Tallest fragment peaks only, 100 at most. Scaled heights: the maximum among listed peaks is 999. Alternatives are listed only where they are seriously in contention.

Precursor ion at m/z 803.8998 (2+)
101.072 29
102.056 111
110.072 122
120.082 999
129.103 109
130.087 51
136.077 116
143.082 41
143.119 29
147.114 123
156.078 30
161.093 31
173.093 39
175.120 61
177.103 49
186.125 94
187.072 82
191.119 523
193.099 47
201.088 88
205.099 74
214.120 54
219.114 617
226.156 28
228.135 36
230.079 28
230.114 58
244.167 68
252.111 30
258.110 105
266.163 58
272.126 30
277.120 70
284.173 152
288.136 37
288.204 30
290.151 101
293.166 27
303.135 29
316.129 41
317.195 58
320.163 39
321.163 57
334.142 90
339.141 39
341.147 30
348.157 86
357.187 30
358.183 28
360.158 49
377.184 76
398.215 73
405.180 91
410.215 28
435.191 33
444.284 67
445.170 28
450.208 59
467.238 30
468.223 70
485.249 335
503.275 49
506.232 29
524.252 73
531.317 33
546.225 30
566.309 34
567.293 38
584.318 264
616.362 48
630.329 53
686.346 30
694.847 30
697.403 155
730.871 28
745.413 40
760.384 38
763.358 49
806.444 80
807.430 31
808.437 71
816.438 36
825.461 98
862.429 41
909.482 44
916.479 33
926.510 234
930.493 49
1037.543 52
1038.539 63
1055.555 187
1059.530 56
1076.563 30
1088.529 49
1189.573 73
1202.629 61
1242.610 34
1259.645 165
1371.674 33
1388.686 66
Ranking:
* FAEGFETQIVSNHK, secure
Calculated mass: 1605.7787 Da | Precursor mass error: +3.9 ppm | Explained intensity: 73% | Protein's organism: Candida albicans | Precursor neutral mass: 1605.785 Da | Residues the ladder does not order: F1-A2
Identified fragments:
147.114 y1
284.173 y2
398.215 y3
485.249 y4
584.318 y5
697.403 y6
825.461 y7
926.510 y8
1055.555 y9
1202.629 y10
1259.645 y11
630.329 y11++
1388.686 y12
694.847 y12++
219.114 b2
348.157 b3
405.180 b4
129.103 y1-H2O
130.087 y1-NH3
266.163 y2-H2O
467.238 y4-H2O
468.223 y4-NH3
566.309 y5-H2O
567.293 y5-NH3
808.437 y7-NH3
909.482 y8-NH3
1037.543 y9-H2O
1242.610 y11-NH3
191.119 a2
320.163 a3
377.184 a4
173.093 int AE-CO
177.103 int GF-CO
187.072 int EG
201.088 int AE
205.099 int GF
230.114 int TQ
252.111 int NH
258.110 int AEG
277.120 int FE
316.129 int EGF-H2O
334.142 int EGF
339.141 int SNH
435.191 int GFET
101.072 imm Q
102.056 imm E
110.072 imm H
120.082 imm F
1038.539 y9-H2O 13C
Probably mixed in: STNDEENAELWAAR, 2+, precursor 803.37. Ions: y1 175.120, y3 317.195, y4 503.275, y5 616.362, y7 816.438, y9 1059.530

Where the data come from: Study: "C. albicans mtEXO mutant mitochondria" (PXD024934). Species sampled: Candida albicans. Proteins were digested with trypsin. Setup: LTQ Orbitrap Elite, HCD.